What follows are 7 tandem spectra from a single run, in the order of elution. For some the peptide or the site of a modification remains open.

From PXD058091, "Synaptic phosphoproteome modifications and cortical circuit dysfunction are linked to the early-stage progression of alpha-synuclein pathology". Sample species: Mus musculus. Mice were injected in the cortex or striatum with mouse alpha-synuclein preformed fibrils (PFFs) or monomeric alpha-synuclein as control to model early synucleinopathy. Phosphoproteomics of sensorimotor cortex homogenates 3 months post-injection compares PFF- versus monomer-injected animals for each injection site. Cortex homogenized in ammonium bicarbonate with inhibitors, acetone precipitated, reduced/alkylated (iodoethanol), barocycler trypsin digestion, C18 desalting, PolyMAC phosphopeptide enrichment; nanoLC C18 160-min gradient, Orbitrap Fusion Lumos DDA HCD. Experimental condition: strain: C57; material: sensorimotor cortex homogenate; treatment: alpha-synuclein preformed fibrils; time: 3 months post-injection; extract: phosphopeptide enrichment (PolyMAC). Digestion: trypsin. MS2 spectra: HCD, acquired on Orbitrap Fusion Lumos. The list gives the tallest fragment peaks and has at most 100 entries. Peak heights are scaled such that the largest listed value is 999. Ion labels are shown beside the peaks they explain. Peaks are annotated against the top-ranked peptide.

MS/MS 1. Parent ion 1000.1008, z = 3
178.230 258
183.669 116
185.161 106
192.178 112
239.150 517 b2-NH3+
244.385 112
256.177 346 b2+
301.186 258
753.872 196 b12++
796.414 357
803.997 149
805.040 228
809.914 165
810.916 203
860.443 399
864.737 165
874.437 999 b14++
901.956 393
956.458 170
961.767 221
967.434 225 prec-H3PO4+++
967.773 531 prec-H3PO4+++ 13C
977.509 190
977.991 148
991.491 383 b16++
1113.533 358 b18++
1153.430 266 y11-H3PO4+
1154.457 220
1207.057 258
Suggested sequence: VRPPQEEQEREQLQPHEN(deam)GEGNS(ph)ET, probability 55%

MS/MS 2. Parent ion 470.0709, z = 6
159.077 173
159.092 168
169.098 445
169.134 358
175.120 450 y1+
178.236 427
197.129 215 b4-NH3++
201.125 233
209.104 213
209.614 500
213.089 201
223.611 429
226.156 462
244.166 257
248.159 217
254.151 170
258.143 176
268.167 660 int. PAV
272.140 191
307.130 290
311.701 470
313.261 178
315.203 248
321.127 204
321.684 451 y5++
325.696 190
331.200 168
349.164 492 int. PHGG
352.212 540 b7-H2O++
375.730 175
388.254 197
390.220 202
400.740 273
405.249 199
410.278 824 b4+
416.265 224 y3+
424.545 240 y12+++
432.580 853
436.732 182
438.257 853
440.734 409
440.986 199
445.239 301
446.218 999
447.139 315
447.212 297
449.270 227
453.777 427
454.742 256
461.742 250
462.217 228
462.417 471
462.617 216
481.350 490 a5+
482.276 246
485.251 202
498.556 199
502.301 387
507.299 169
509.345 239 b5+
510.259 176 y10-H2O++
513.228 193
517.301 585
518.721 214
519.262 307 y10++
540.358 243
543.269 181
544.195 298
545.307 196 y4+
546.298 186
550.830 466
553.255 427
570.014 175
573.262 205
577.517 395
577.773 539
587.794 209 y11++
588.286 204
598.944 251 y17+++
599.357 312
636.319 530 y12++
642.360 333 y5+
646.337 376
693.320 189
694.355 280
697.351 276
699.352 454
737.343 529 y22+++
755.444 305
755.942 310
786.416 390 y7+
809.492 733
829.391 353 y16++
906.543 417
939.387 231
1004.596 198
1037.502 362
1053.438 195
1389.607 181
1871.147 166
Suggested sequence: KIPAVPN(deam)GTAAHGEAEPHGGHSGPELQR, probability 85%
Matched intensity: 25%

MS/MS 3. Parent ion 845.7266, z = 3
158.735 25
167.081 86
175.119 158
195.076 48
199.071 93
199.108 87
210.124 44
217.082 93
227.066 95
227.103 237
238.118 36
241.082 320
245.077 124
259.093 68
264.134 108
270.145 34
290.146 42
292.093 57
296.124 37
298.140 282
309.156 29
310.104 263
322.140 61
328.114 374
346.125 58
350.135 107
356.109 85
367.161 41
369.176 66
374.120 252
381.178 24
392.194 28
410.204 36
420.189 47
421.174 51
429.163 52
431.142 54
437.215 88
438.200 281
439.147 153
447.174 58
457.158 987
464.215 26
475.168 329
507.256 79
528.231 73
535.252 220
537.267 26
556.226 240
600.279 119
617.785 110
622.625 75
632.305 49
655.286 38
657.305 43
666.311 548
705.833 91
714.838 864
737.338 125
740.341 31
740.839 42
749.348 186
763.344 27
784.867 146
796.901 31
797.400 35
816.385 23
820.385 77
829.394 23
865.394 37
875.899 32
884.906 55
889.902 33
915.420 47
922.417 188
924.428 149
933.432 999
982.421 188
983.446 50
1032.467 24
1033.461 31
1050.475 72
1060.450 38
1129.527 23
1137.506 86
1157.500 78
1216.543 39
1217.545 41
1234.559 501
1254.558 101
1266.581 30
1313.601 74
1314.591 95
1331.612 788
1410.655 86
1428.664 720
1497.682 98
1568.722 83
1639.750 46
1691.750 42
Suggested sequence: not identified

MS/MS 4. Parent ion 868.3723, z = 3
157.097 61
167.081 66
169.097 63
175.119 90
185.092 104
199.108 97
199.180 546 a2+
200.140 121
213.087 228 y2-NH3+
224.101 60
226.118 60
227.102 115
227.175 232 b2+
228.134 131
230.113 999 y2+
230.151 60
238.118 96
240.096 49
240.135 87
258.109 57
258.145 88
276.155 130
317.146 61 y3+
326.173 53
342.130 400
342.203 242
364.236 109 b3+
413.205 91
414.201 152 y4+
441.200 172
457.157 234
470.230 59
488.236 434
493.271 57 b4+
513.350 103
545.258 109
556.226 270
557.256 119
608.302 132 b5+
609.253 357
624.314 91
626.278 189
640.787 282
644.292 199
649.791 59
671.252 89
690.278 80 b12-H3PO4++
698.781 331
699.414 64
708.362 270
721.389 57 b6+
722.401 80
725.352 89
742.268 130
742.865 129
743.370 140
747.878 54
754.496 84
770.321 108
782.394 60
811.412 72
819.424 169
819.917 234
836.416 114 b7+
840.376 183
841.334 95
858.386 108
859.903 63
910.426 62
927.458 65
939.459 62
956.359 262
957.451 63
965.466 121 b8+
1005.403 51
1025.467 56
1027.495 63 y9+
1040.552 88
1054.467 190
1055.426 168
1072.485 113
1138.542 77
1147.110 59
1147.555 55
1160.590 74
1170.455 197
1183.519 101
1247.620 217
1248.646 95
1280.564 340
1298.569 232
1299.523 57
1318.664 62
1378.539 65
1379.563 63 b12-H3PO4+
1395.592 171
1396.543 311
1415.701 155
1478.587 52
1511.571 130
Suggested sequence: LLHEDLDES(ph)DDDVDEKLQPSPN, probability 99%
Matched intensity: 21%

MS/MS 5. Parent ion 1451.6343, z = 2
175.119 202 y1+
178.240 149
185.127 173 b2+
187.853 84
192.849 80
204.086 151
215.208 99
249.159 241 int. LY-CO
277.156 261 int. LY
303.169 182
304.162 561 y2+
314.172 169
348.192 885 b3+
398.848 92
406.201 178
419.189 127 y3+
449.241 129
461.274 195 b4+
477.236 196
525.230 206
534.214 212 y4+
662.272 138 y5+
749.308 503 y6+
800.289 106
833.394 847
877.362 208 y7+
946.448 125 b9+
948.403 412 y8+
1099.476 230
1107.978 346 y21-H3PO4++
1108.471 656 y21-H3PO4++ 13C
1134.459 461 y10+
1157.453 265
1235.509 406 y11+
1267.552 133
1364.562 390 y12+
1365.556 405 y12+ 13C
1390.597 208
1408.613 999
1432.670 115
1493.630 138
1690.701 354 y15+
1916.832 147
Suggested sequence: ALYLEPSDGVS(ph)PTQETGEAQSQDDER, probability 90%
Matched intensity: 60%

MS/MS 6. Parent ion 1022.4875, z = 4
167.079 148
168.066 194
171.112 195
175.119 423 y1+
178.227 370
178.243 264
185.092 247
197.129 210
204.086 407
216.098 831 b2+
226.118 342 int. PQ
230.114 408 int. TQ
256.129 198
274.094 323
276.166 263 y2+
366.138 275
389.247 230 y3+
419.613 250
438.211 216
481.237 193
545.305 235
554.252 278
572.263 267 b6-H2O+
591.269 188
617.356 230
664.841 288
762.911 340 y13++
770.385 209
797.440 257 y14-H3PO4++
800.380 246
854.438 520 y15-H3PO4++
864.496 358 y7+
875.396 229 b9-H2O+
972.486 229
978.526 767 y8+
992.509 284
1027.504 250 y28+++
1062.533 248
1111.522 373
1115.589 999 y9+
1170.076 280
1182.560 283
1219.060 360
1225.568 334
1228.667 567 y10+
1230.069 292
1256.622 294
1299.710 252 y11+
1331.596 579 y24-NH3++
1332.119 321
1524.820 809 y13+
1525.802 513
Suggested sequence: TNTSSVTTTITQATATANTANTENS(ph)PQALHNSQFLLTR via the M+1 peak, probability 20%; or TNT(ph)SSVTTTITQATATAN(deam)TANTENSPQALHNSQFLLTR, probability 10%; or TNTS(ph)SVTTTITQATATANTANTENSPQALHNSQFLLTR via the M+1 peak, probability 10%; or TNT(ph)SSVTTTITQATATANTAN(deam)TENSPQALHNSQFLLTR, probability 10%

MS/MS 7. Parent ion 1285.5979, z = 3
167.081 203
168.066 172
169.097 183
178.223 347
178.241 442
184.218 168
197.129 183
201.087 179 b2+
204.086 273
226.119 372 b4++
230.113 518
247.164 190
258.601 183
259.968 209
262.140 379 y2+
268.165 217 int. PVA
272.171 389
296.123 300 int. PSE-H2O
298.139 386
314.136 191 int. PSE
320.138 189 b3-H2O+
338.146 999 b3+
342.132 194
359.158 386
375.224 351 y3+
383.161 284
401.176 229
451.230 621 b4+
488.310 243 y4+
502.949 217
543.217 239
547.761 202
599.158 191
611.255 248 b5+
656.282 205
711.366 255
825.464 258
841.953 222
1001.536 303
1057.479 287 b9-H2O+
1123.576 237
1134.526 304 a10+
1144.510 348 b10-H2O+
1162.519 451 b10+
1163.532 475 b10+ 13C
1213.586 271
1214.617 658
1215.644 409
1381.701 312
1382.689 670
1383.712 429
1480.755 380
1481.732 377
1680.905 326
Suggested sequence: AEHIC(cam)TYSLSPSELPVASVEKDSPES(ph)PFEVIIDK via the M+1 peak, probability 30%; or AEHIC(cam)TYSLSPSELPVASVEKDS(ph)PESPFEVIIDK via the M+1 peak, probability 15%; or AEHIC(cam)TYSLSPS(ph)ELPVASVEKDSPESPFEVIIDK via the M+1 peak, probability 10%
The fragments leave the site open.